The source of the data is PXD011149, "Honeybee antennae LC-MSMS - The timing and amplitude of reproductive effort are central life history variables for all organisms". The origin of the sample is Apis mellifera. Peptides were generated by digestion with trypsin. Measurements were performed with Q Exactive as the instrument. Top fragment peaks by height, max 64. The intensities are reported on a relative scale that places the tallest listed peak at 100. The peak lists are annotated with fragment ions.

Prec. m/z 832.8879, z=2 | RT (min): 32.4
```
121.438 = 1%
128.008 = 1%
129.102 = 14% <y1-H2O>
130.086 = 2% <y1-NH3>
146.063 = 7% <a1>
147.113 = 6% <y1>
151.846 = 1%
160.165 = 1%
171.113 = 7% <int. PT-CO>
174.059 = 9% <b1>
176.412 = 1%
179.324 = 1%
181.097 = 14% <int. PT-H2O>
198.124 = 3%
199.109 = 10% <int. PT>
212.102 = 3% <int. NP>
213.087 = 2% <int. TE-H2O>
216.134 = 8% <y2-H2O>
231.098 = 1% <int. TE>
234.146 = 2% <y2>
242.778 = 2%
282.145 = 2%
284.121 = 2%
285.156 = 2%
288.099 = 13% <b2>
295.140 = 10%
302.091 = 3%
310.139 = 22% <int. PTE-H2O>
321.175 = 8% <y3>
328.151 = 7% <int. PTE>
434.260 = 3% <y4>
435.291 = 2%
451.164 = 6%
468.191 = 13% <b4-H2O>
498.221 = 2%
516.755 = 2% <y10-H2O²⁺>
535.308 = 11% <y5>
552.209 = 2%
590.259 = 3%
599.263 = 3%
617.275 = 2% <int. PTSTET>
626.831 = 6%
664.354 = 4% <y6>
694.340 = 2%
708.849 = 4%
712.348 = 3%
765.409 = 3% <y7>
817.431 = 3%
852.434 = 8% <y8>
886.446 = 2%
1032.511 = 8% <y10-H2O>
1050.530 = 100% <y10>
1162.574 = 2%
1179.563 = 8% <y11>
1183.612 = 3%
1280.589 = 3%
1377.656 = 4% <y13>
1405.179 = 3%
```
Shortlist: {"(ac)-MNPTEPTSTETLSSK": "99%"}
Mods: acetylation on the N-terminus | Elemental formula: C68H113N17O29S | Calculated mass: 1663.7611 Da | Precursor mass error: +0.1 ppm | Share of listed intensity explained: 79% | Bonds covered: 12 of 14 | Protein: Cyclin-Q (412342, A0A7M7G954) | Protein positions: 1-15 | Organism: Apis mellifera